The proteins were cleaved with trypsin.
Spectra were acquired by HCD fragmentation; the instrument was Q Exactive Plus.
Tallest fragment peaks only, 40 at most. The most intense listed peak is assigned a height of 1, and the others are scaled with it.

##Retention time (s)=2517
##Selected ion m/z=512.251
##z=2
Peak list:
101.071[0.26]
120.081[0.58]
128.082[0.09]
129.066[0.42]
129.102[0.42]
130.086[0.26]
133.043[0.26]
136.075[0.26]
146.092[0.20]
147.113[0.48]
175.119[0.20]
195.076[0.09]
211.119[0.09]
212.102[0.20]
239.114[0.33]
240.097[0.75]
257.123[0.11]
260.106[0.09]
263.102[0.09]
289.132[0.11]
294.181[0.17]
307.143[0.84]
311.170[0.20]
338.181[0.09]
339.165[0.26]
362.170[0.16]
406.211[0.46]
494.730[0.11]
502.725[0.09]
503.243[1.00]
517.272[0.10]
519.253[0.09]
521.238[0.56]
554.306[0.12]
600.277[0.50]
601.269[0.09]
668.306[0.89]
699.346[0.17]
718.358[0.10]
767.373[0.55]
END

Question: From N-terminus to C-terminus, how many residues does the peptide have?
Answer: Residue count: 8.

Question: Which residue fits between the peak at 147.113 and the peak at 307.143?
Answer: That is a gap of 160.030, so it matches cysteine (C) with carbamidomethylation (residue mass 160.031).

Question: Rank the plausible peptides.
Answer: QQVFDVC[Carbamidomethyl]K, probability 99%

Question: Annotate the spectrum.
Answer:
147.113  y1
307.143  y2
406.211  y3
521.238  y4
668.306  y5
767.373  y6
257.123  b2
129.102  y1-H2O
130.086  y1-NH3
289.132  y2-H2O
239.114  b2-H2O
240.097  b2-NH3
338.181  b3-H2O
339.165  b3-NH3
600.277  b5-H2O
699.346  b6-H2O
101.071  a1
503.243  p-H2O(2+)
260.106  int. VC[Carbamidomethyl]
263.102  int. FD
362.170  int. VFD
120.081  Imm-F
133.043  Imm-C(cam)

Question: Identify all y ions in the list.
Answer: y1, y2, y3, y4, y5 and y6.